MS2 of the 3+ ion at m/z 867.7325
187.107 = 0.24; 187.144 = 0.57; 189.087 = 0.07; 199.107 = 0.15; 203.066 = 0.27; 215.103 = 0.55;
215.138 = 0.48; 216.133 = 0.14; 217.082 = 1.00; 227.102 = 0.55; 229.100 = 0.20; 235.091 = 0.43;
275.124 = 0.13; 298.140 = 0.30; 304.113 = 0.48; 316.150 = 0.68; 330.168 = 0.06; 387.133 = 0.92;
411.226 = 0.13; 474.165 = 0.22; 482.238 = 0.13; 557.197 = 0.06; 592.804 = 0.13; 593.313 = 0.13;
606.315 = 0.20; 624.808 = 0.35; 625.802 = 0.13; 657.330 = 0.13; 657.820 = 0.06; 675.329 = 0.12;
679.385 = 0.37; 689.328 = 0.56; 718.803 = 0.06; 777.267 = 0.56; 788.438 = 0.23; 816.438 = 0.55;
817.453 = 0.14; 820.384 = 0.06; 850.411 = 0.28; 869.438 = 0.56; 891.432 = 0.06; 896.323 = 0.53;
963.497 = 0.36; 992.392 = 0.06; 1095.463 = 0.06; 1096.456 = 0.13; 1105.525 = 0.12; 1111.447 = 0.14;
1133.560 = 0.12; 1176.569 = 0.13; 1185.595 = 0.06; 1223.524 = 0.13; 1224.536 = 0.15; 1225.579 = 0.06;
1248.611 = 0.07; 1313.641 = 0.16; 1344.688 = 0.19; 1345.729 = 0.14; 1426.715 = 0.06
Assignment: VDTLLHHM[+15.9949]LGDELSKPEC[+57.0215]STSDT
Chance of being right: 99%
Mods: oxidation on M8 and carbamidomethylation on C18 | Chemical formula: C107H173N29O42S2 | Intensity explained: 71% | Cleavages seen: 11 of 22 | Measured neutral mass: 2600.176 Da
Peak annotations: y2-H2O at 217.082, int PEC[+57.0215] at 387.133, b3 at 316.150, int TL-CO at 187.144, b12++ at 689.328, int PE at 227.102, b7 at 816.438, b2 at 215.103, y8 at 896.323, y3-H2O at 304.113, int TL at 215.138, y2 at 235.091, b6 at 679.385, b11++ at 624.808, b3-H2O at 298.140, int SD at 203.066, a2 at 187.107, a7 at 788.438, int PEC[+57.0215]S at 474.165, b12-CH4SO at 1313.641, int PE-CO at 199.107, y11 at 1224.536, int SK at 216.133, y10 at 1111.447, b4-H2O at 411.226, b8++ at 482.238, int HH at 275.124, b10 at 1133.560, b11 at 1248.611, int ST at 189.087, int DTL at 330.168

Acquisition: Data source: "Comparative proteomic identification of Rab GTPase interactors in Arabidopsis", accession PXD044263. In terms of species, the sample is from Arabidopsis thaliana. The protease here was trypsin. Data acquired on Q Exactive.